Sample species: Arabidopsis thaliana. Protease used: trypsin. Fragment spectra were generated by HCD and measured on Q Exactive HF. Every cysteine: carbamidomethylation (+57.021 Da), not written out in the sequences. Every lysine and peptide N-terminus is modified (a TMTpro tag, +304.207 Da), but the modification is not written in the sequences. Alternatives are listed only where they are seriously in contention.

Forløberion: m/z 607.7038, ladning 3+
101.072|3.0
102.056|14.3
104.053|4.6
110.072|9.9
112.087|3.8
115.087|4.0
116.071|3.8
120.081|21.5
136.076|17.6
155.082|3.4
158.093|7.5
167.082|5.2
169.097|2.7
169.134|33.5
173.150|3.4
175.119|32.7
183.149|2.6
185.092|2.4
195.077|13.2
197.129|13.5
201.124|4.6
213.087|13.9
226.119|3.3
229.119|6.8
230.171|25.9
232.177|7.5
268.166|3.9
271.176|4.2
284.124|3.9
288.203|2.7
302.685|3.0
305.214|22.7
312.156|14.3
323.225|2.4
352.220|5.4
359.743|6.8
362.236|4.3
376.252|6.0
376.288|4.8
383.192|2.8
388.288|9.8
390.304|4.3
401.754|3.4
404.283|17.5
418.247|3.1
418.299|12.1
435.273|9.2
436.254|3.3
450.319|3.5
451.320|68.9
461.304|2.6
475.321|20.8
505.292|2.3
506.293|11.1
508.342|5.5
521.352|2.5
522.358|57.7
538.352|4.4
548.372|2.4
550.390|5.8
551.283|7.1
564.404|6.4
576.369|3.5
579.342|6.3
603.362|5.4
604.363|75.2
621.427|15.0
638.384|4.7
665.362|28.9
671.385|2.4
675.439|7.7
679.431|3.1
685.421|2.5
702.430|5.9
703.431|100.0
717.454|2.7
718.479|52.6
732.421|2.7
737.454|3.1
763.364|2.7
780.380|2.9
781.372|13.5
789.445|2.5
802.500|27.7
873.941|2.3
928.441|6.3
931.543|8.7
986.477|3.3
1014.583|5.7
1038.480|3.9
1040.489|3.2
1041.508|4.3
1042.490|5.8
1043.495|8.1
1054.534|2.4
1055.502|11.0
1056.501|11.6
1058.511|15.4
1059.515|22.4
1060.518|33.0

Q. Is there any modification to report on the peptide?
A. No, there is none to report.

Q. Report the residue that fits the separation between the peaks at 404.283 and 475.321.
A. It works out to 71.038, which fits alanine (A) (residue mass 71.037).

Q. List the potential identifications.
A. VAEVVETAPVAK, probability 99%

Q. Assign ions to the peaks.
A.
102.056,imm. E
169.097,int(AP)
169.134,int(PV-CO)
197.129,int(PV)
201.124,int(EV-CO)
229.119,int(EV)
268.166,int(APV)
305.214,cleaved tag
359.743,y4²⁺
376.288,a1
404.283,b1
451.320,y1
475.321,b2
522.358,y2
576.369,a3
604.363,b3
621.427,y3
675.439,a4
685.421,b4-H2O
703.431,b4
718.479,y4
802.500,b5
931.543,b6
1014.583,b7-H2O
Apparently also in the isolation window: MDTEFLR, 2+, precursor 608.32. Ions: y1 175.119, y2 288.203, y3 435.273, b2 551.283, y5 665.362, b4 781.372, b5 928.441